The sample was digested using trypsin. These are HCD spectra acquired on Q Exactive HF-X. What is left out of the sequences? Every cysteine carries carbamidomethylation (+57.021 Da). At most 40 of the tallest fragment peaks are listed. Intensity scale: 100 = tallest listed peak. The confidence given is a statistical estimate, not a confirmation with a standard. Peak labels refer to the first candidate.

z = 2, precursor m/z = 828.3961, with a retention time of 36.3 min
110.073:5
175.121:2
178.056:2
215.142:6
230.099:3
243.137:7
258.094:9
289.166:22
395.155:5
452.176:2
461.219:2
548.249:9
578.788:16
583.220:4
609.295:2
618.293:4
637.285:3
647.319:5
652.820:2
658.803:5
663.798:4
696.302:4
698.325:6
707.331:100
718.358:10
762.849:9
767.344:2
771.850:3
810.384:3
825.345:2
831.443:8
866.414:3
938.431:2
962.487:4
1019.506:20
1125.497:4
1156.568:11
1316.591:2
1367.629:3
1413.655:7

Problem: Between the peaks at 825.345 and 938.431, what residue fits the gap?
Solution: The separation is 113.086, consistent with leucine or isoleucine (L/I) at residue mass 113.084.

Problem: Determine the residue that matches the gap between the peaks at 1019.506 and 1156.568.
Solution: gap=137.062; residue=histidine (H); residue mass=137.059

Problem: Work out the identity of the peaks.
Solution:
immonium H: 110.073
y1: 175.121
a2: 215.142
internal PC-CO: 230.099
b2: 243.137
internal PC: 258.094
y2: 289.166
internal PCH: 395.155
internal PCHG: 452.176
y4: 461.219
y5: 548.249
y11++: 578.788
internal PCHGM: 583.220
b5: 637.285
y6: 647.319
y12++: 658.803
internal PCHGMI: 696.302
y13-H2O++: 698.325
y13++: 707.331
y7: 718.358
y14-H2O++: 762.849
y14++: 771.850
b7: 825.345
y8: 831.443
b8: 938.431
y9: 962.487
y10: 1019.506
y11: 1156.568
y12: 1316.591
b13: 1367.629
y13: 1413.655

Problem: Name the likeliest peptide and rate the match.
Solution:
1. IEPCHGMIAVSGDNR (confident)

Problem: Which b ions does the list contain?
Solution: b2, b5, b7, b8 and b13.

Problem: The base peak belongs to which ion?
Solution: The identity of the m/z 707.331 peak is y13++: the last 13 residues (PCHGMIAVSGDNR), charge 2+.